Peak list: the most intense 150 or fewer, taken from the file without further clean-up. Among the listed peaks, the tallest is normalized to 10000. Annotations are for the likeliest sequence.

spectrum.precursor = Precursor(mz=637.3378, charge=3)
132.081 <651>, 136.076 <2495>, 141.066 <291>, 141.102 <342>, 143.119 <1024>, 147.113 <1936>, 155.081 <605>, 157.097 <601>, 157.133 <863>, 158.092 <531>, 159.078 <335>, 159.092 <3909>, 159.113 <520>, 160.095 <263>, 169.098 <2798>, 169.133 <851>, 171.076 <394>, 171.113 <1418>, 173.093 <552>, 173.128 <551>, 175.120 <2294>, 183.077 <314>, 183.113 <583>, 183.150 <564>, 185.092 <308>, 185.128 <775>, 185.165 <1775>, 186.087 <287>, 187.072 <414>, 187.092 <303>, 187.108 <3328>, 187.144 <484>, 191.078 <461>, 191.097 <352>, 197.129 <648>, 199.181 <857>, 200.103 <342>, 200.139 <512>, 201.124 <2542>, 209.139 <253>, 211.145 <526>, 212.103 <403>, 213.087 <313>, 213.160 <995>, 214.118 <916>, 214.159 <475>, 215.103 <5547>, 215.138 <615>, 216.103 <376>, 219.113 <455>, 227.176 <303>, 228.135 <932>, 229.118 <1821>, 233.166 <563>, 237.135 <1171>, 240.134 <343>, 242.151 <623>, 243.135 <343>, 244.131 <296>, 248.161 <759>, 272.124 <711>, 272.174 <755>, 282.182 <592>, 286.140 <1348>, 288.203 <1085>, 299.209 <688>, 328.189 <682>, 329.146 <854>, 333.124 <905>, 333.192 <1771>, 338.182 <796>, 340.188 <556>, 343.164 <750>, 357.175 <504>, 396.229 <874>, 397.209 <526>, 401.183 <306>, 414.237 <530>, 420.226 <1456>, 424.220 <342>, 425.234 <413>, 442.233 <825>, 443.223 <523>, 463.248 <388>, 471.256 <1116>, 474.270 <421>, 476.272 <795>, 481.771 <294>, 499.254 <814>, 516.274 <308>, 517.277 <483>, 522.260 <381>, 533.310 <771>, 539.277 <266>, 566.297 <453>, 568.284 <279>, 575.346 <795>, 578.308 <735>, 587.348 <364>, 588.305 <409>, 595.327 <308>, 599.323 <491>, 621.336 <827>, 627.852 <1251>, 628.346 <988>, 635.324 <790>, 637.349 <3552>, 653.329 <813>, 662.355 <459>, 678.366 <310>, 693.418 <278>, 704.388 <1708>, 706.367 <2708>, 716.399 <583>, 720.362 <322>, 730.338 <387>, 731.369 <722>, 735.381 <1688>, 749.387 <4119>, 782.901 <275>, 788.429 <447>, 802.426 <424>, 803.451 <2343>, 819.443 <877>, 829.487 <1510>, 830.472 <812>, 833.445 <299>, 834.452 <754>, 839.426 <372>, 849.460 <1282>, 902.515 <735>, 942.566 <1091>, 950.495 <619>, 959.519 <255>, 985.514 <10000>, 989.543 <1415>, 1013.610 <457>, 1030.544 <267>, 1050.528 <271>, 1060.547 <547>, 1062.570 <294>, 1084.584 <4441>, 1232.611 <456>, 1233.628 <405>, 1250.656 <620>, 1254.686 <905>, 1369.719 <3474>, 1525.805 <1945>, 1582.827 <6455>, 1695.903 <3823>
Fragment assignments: 147.113 y1 +K | 333.192 y2 +W | 420.226 y3 +S | 533.310 y4 +L | 662.355 y5 +E | 749.387 y6 +S | 985.514 y8 +HV | 1084.584 y9 +V | 1254.686 y11 +GL | 627.852 y11^2+ | 1369.719 y12 +D | 1525.805 y14 +GV | 1582.827 y15 +G | 1695.903 y16 +L | 215.103 b2 +VD | 328.189 b3 +L | 442.233 b5 +GG | 1062.570 b11 | 731.369 y6-H2O | 424.220 b5-H2O | 187.108 a2 | 414.237 a5 | 143.119 internal LG-CO | 157.097 internal GV | 171.113 internal LG | 173.128 internal LS-CO | 183.113 internal LS-H2O | 185.165 internal LV-CO | 201.124 internal LS | 209.139 internal VH-CO | 213.160 internal LV | 214.118 internal GGV | 215.138 internal EL-CO | 228.135 internal LGG | 229.118 internal DL | 237.135 internal VH | 243.135 internal EL | 272.124 internal GVD | 286.140 internal DLG | 329.146 internal GGVD | 343.164 internal DLGG | 159.092 immonium W | 160.095 immonium W isotope
Match: VDLGGVDGLVHVSELSWK [near certain]
Modifications: none; Formula: C86H136N22O27; Calculated monoisotopic mass: 1908.9945 Da; Error: -1.5 ppm; Matched intensity: 51%; Bond coverage: 15 of 17; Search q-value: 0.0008; From protein: S1 motif domain-containing protein (SRIMR7_31195, A0ABY3Z946); Location: 229-246; Organism: Streptomyces rimosus; Neutral mass: 1908.992 Da; Order taken from the database: V1-D2, G8-L9

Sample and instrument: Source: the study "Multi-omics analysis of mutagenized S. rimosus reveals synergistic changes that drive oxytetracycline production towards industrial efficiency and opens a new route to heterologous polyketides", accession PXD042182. The biological source of the sample is Streptomyces rimosus subsp. rimosus. Enzyme used for proteolysis: trypsin. Instrument for these spectra: Q Exactive HF. Peaks come from MaxQuant's processed lists, in which most multiply charged fragments are given as 1+.